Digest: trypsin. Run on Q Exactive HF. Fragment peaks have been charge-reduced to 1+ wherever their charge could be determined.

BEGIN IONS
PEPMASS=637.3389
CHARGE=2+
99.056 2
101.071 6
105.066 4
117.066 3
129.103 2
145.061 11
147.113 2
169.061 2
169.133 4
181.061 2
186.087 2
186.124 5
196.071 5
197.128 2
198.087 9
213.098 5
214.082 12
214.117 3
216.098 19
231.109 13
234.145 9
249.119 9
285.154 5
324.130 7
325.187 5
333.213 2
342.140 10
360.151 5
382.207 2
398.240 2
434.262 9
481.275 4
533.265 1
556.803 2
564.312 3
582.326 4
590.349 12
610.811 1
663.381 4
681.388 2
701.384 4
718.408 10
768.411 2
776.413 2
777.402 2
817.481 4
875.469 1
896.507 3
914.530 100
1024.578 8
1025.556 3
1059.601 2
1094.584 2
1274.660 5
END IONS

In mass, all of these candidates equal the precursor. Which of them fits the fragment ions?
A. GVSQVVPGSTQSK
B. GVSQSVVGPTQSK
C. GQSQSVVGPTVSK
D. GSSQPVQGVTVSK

It is D, GSSQPVQGVTVSK.

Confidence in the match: 99%
Annotation:
- 101.071: Q immonium
- 117.066: a_2
- 129.103: y_1-H2O
- 145.061: b_2
- 147.113: y_1
- 169.133: int PV-CO
- 186.087: int QG
- 197.128: int PV
- 198.087: int SQ-H2O
- 214.082: b_3-H2O
- 216.098: int SQ
- 234.145: y_2
- 285.154: int VQG
- 325.187: int QPV
- 333.213: y_3
- 342.140: b_4-H2O
- 360.151: b_4
- 382.207: int PVQG
- 434.262: y_4
- 481.275: int PVQGV
- 556.803: y_11-NH3(2+)
- 582.326: int PVQGVT
- 590.349: y_6
- 701.384: y_7-NH3
- 718.408: y_7
- 817.481: y_8
- 914.530: y_9
- 1024.578: y_10-H2O
- 1025.556: y_10-NH3